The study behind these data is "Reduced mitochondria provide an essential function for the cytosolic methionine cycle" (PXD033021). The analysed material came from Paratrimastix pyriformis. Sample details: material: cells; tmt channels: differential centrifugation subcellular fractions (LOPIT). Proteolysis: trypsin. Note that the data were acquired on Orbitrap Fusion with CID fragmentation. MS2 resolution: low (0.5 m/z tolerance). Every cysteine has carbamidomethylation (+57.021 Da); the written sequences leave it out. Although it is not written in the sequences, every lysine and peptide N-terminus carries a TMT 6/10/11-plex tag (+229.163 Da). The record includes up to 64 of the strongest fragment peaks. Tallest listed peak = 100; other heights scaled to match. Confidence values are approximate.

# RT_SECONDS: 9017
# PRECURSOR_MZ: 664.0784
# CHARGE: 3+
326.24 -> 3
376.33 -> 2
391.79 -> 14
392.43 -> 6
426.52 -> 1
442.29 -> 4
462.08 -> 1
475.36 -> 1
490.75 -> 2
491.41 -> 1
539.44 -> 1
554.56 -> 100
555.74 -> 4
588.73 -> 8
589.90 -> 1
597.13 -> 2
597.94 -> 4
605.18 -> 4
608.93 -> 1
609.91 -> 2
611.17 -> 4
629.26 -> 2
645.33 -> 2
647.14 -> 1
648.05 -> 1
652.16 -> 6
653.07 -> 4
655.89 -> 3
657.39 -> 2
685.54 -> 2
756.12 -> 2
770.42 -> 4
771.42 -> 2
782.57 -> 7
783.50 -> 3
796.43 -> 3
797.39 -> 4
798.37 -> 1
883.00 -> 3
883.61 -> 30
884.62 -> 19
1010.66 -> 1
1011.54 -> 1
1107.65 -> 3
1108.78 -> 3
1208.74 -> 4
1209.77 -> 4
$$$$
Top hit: EINAILPPMPPLVK - 0.99
Error: +1.6 ppm; Matched intensity: 70%; Bond coverage: 7 of 13; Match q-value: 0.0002; Species: Paratrimastix pyriformis; Order not shown by the fragments: E1-A4, P8-M9, P11-V13
Peaks accounted for: {"y1": 376.33, "y4": 685.54, "y5": 782.57, "y5++": 391.79, "y7": 1010.66, "y8": 1107.65, "y8++": 554.56, "y9++": 611.17, "b4": 657.39, "b5": 770.42, "b6": 883.61, "b7++": 490.75, "b9": 1208.74, "b5 isotope": 771.42, "y5 isotope": 783.50, "b6 isotope": 884.62}